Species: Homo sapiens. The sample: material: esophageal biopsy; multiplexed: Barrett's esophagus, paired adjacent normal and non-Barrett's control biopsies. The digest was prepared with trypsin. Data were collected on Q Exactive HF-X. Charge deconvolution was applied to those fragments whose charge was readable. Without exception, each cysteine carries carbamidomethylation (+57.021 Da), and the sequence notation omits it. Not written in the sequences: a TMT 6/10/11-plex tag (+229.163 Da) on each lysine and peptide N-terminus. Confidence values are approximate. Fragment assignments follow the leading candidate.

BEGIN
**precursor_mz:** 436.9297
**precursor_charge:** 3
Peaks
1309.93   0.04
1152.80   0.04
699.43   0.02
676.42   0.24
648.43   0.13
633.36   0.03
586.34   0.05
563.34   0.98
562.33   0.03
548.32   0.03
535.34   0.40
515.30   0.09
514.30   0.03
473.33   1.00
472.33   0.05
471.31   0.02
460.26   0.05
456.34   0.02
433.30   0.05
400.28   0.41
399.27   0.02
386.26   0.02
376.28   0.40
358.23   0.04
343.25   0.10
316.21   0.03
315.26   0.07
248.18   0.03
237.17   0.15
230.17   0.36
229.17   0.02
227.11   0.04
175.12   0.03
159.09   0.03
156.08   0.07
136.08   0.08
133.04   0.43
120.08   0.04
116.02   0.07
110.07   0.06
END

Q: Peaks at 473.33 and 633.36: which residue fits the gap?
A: The gap equals 160.03 and corresponds to cysteine (C) with carbamidomethylation, which has a residue mass of 160.03.

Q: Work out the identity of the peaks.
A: 376.28 (y1 +K); 473.33 (y2 +P); 237.17 (y2^2); 633.36 (y3 +C); 343.25 (b1 +I); 400.28 (b2 +G); 563.34 (b3 +Y); 676.42 (b4 +L); 315.26 (a1); 535.34 (a3); 648.43 (a4); 133.04 (Imm-C(cam)); 136.08 (Imm-Y); 230.17 (cleaved tag)

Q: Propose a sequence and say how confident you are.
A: IGYLCPK (99%)

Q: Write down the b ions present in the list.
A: b1, b2, b3 and b4.

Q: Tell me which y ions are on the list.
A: y1, y2 and y3.